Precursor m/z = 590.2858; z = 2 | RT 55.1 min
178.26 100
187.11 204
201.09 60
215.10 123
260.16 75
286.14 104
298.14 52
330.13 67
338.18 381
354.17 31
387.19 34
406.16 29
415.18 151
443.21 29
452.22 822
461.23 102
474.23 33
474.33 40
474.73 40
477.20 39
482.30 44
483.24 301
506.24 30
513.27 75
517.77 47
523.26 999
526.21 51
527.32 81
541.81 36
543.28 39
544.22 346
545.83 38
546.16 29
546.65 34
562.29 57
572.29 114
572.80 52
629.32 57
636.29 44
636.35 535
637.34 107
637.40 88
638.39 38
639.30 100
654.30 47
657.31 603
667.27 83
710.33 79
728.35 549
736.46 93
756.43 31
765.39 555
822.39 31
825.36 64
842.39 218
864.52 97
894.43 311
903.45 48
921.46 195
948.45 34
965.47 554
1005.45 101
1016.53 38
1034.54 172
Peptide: DVAEEIANYR
Assignment confidence: 99%
Other possibilities: -
Modifications: none; Calculated mass: 1178.5568 Da; Precursor mass error: +0.2 ppm; Share of listed intensity explained: 77%; Species: Homo sapiens; Precursor neutral mass: 1178.557 Da; Stretches of unproven order: D1-V2
What each peak is: y4+ 523.26 | y3+ 452.22 | b6+ 657.31 | y6+ 765.39 | y8+ 965.47 | b7+ 728.35 | y5+ 636.35 | y2+ 338.18 | b5+ 544.22 | y7+ 894.43 | y8++ 483.24 | b8+ 842.39 | a2+ 187.11 | b4+ 415.18 | b2+ 215.10 | b3+ 286.14 | b9+ 1005.45 | b6-H2O+ 639.30 | b7-H2O+ 710.33 | internal-AEE 330.13 | b8-NH3+ 825.36 | internal-AE 201.09 | a6+ 629.32 | b5-H2O+ 526.21 | y8-H2O++ isotope 474.73 | y8-NH3+ 948.45 | a4+ 387.19 | y8-H2O++ 474.23 | y4-NH3+ 506.24 | internal-AEEI 443.21

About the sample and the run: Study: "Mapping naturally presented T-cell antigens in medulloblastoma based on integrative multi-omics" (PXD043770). Biological source: Homo sapiens. The sample: material: brain tumor tissue; clinical group: medulloblastoma; extract: HLA class I immunoprecipitation (W6/32). No protease was used to prepare these peptides. Instrument used: Orbitrap Fusion Lumos. Fragmentation used: CID.